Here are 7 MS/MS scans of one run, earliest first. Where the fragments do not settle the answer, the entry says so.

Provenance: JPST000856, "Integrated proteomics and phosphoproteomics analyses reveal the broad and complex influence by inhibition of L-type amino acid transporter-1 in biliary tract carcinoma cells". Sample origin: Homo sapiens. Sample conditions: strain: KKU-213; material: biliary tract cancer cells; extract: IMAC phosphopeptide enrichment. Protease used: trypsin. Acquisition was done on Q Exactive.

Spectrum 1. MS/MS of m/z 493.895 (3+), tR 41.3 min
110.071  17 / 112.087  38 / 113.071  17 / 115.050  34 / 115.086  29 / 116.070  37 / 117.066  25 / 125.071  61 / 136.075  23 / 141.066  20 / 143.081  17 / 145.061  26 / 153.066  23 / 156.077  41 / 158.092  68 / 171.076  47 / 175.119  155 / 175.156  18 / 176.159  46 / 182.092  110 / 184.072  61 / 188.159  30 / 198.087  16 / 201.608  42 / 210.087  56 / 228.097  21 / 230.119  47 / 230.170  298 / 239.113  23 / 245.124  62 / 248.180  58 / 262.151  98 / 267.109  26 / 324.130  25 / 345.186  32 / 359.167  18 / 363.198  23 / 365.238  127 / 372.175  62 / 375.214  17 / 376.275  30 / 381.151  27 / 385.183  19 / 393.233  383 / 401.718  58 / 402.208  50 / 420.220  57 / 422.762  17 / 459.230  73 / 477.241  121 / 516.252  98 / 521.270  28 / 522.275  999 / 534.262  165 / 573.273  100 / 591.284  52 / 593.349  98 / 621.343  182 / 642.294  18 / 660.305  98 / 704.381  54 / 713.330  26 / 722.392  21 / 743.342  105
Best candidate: [TMT6plex]-YEVTS[Phospho]GGGGTSR - 0.98
Cleavages seen: 11 of 11
Measured neutral mass: 1478.663 Da
Annotation: Imm-R-NH3 = 112.087 | GG internal = 115.050 | Imm-Y = 136.075 | y1-NH3 = 158.092 | y1 = 175.119 | y4-H2O(2+) = 201.608 | y5-H2O(2+) = 230.119 | whole tag = 230.170 | y2-NH3 = 245.124 | y2 = 262.151 | y3-H2O = 345.186 | y3 = 363.198 | a1 = 365.238 | b1 = 393.233 | y4-H2O = 402.208 | y4 = 420.220 | y5-H2O = 459.230 | y5 = 477.241 | y6-H2O = 516.252 | b2 = 522.275 | y6 = 534.262 | y7-H2O = 573.273 | y7 = 591.284 | a3 = 593.349 | b3 = 621.343 | y8-H3PO4 = 660.305 | b4-H2O = 704.381 | b4 = 722.392

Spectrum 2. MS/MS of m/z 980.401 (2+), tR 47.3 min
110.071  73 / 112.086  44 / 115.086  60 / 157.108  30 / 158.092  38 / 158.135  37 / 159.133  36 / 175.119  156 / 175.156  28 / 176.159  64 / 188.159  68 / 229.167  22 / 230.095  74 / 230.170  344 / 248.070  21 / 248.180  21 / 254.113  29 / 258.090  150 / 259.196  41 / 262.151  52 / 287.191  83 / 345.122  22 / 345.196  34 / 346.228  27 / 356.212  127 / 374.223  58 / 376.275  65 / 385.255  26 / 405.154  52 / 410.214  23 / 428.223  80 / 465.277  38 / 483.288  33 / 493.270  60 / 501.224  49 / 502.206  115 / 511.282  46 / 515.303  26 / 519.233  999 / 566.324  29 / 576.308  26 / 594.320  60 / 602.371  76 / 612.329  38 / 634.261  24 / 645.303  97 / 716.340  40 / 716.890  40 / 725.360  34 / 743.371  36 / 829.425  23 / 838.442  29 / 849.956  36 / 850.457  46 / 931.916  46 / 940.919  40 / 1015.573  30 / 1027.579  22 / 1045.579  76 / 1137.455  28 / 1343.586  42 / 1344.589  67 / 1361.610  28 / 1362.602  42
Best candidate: [TMT6plex]-GSHTMLC[Carbamidomethyl]T[Phospho]EDPC[Carbamidomethyl]SR - 0.65 or [TMT6plex]-GSHT[Phospho]MLC[Carbamidomethyl]TEDPC[Carbamidomethyl]SR - 0.30
The peaks do not settle the modification site.
Measured neutral mass: 1958.787 Da
Annotation, assuming the first: Imm-H = 110.071 | Imm-R-NH3 = 112.086 | y1-H2O = 157.108 | y1-NH3 = 158.092 | y1 = 175.119 | PC[Carbamidomethyl]-CO internal = 230.095 | whole tag = 230.170 | C[Carbamidomethyl]S internal = 248.070 | PC[Carbamidomethyl] internal = 258.090 | a1 = 259.196 | y2 = 262.151 | b1 = 287.191 | PC[Carbamidomethyl]S internal = 345.122 | a2 = 346.228 | b2-H2O = 356.212 | b2 = 374.223 | y3-NH3 = 405.154 | a3 = 483.288 | b3-H2O = 493.270 | y4-H2O = 501.224 | y4-NH3 = 502.206 | b3 = 511.282 | y4 = 519.233 | b4-H2O = 594.320 | b4 = 612.329 | y5 = 634.261 | b5-H2O = 725.360 | b5 = 743.371 | b6-H2O = 838.442 | b10-H3PO4 = 1343.586 | b10-H3PO4+i = 1344.589

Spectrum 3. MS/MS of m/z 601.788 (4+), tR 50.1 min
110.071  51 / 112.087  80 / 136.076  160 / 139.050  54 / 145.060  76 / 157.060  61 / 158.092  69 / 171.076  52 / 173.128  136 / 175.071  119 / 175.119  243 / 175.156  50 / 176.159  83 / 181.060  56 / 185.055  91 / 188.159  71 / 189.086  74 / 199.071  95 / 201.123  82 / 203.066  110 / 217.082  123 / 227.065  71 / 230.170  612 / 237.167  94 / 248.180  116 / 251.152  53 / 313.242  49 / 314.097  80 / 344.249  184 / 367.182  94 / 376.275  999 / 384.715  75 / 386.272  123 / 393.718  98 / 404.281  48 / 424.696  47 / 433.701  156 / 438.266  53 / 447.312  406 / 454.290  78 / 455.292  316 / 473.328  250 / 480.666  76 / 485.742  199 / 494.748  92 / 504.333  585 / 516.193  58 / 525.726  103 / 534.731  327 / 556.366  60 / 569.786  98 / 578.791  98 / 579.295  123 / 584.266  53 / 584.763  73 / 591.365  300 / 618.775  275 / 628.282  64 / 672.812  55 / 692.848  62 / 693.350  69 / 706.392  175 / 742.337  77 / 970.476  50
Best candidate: [TMT6plex]-RS[Phospho]PTDSDVSLDSEDSGAK[TMT6plex] - 0.90 or [TMT6plex]-RSPT[Phospho]DSDVSLDSEDSGAK[TMT6plex] - 0.05
The peaks do not settle the modification site.
Cleavages seen: 9 of 17
Measured neutral mass: 2403.123 Da
Annotation, assuming the first: Imm-R-NH3 = 112.087 | SG internal = 145.060 | SL-CO internal = 173.128 | DS-CO internal = 175.071 | DS-H2O internal = 185.055 | TD-CO internal = 189.086 | TD-H2O internal = 199.071 | SL internal = 201.123 | DS internal = 203.066 | TD internal = 217.082 | whole tag = 230.170 | b4-H2O(2+) = 367.182 | y1 = 376.275 | b5-H3PO4(2+) = 384.715 | b1 = 386.272 | b5-H2O(2+) = 424.696 | b5(2+) = 433.701 | y2 = 447.312 | b2-H3PO4 = 455.292 | b7-H3PO4(2+) = 485.742 | y3 = 504.333 | PTDSD internal = 516.193 | b7-H2O(2+) = 525.726 | b7(2+) = 534.731 | b9-H3PO4(2+) = 578.791 | b9-H3PO4(2+)+i = 579.295 | b8(2+) = 584.266 | b8(2+)+i = 584.763 | y4 = 591.365 | b9-H2O(2+) = 618.775 | b11-H3PO4(2+) = 692.848 | b11-H3PO4(2+)+i = 693.350 | y5 = 706.392 | b7-H3PO4 = 970.476

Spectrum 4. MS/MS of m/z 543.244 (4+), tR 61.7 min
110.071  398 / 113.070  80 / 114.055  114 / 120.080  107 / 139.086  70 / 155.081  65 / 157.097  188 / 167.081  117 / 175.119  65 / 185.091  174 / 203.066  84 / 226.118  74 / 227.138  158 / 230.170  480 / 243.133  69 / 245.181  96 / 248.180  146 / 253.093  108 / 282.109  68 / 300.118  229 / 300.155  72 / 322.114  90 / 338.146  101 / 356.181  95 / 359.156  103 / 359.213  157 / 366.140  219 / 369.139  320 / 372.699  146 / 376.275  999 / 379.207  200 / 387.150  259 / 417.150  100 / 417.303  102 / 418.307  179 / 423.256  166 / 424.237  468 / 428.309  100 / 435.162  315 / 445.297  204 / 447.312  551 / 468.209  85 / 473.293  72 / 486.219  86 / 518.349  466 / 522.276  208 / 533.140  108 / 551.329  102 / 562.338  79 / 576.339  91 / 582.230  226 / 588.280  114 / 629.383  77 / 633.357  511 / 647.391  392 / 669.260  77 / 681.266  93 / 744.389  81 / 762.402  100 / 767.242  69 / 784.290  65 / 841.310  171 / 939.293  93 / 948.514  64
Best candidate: [Acetyl]-ADHS[Phospho]FSDGVPSDSVEAAK[TMT6plex] - 0.95
Cleavages seen: 10 of 17
Measured neutral mass: 2168.947 Da
Annotation: Imm-H = 110.071 | b1 = 114.055 | Imm-F = 120.080 | GV internal = 157.097 | PS-H2O internal = 167.081 | PS internal = 185.091 | SD internal = 203.066 | whole tag = 230.170 | DH internal = 253.093 | PSD-H2O internal = 282.109 | PSD internal = 300.118 | VEA internal = 300.155 | a3 = 338.146 | SDGV internal = 359.156 | b3 = 366.140 | y1 = 376.275 | PSDS internal = 387.150 | b4-H3PO4 = 435.162 | y2 = 447.312 | PSDSV internal = 486.219 | y3 = 518.349 | b4 = 533.140 | b5-H3PO4 = 582.230 | y4-H2O = 629.383 | y4 = 647.391 | b6-H3PO4 = 669.260 | b6 = 767.242 | b7-H3PO4 = 784.290 | b8-H3PO4 = 841.310 | b8 = 939.293 | y7 = 948.514

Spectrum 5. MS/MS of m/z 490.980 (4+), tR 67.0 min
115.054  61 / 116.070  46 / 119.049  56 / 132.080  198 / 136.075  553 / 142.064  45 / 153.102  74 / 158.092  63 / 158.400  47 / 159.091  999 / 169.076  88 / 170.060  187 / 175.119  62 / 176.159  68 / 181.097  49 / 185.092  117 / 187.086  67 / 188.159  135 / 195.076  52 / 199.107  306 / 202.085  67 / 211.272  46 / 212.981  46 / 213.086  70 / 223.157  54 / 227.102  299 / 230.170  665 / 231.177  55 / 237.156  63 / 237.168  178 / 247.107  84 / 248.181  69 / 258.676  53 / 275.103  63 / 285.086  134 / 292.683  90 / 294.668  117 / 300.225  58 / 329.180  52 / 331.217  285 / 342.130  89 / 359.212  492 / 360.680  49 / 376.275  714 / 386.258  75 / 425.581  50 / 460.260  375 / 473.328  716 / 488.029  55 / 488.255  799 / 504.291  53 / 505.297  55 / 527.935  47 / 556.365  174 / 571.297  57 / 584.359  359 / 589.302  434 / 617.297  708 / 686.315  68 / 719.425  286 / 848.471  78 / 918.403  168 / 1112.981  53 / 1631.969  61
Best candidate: [TMT6plex]-EEEWDPEYT[Phospho]PK[TMT6plex] - 0.99
Cleavages seen: 6 of 10
Measured neutral mass: 1959.891 Da
Annotation: Imm-Y = 136.075 | Imm-W = 159.091 | DP-CO internal = 185.092 | PE-CO internal = 199.107 | DP internal = 213.086 | PE internal = 227.102 | whole tag = 230.170 | y2(2+) = 237.168 | a1 = 331.217 | DPE internal = 342.130 | b1 = 359.212 | y1 = 376.275 | a2 = 460.260 | y2 = 473.328 | b2 = 488.255 | y3-H3PO4 = 556.365 | a3 = 589.302 | b3 = 617.297 | y4-H3PO4 = 719.425 | y5-H3PO4 = 848.471 | b5 = 918.403

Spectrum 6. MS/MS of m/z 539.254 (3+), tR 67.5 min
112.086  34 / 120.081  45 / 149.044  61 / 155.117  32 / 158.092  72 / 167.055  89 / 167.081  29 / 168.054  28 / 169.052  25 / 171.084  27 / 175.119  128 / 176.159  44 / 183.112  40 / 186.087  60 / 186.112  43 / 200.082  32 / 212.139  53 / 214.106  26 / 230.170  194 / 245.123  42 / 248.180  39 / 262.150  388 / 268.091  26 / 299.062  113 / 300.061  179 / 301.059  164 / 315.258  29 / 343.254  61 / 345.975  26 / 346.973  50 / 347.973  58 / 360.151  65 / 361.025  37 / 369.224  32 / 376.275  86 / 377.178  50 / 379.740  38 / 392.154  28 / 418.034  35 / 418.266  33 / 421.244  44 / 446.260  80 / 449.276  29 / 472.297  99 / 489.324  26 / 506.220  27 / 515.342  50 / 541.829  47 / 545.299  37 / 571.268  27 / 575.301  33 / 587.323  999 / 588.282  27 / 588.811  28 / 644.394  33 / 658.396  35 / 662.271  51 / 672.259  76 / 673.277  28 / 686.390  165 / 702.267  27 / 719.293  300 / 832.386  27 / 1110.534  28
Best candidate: [TMT6plex]-IEDVLGS[Phospho]SEDSR - 0.65 or [TMT6plex]-IEDVLGSS[Phospho]EDSR - 0.30
The peaks do not settle the modification site.
Measured neutral mass: 1614.740 Da
Annotation, assuming the first: Imm-R-NH3 = 112.086 | y1-NH3 = 158.092 | y1 = 175.119 | whole tag = 230.170 | y2-NH3 = 245.123 | y2 = 262.150 | a1 = 315.258 | b1 = 343.254 | y3-NH3 = 360.151 | y3 = 377.178 | b2 = 472.297 | y4 = 506.220 | b3 = 587.323 | a4 = 658.396 | y6-H3PO4 = 662.271 | b4 = 686.390 | y7-H3PO4 = 719.293 | y8-H3PO4 = 832.386 | b8 = 1110.534

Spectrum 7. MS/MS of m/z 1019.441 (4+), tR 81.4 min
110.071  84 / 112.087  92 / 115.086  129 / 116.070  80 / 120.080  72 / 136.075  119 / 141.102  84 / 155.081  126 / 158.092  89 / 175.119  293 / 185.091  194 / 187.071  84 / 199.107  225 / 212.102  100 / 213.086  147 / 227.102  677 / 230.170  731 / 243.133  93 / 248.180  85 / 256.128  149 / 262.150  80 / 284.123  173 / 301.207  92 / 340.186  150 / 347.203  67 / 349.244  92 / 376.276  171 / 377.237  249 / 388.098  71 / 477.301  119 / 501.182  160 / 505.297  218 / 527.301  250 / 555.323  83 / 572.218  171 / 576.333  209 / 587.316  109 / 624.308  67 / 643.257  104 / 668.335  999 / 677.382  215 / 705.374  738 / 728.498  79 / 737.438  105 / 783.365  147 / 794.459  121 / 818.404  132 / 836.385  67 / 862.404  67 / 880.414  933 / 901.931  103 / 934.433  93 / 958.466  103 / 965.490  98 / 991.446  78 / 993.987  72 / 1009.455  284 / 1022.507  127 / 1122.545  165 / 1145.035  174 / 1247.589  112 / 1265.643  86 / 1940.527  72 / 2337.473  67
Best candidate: [TMT6plex]-FQAEPYGLEDDT[Phospho]RS[Phospho]LAADDEGGPELEPDYGTATR - 0.90
Cleavages seen: 13 of 33
Measured neutral mass: 4073.735 Da
Annotation: Imm-R-NH3 = 112.087 | Imm-F = 120.080 | Imm-Y = 136.075 | GP internal = 155.081 | y1-NH3 = 158.092 | y1 = 175.119 | PD-CO internal = 185.091 | AD internal = 187.071 | EP-CO internal = 199.107 | GGP internal = 212.102 | PD internal = 213.086 | EP internal = 227.102 | whole tag = 230.170 | LE internal = 243.133 | GPE internal = 284.123 | PEL internal = 340.186 | y3 = 347.203 | a1 = 349.244 | b1 = 377.237 | a2 = 477.301 | b2 = 505.297 | b3 = 576.333 | y6 = 668.335 | a4 = 677.382 | b4 = 705.374 | y7 = 783.365 | y8-H2O = 862.404 | y8 = 880.414 | b6 = 965.490 | y9-H2O = 991.446 | y9 = 1009.455 | b7 = 1022.507 | y10 = 1122.545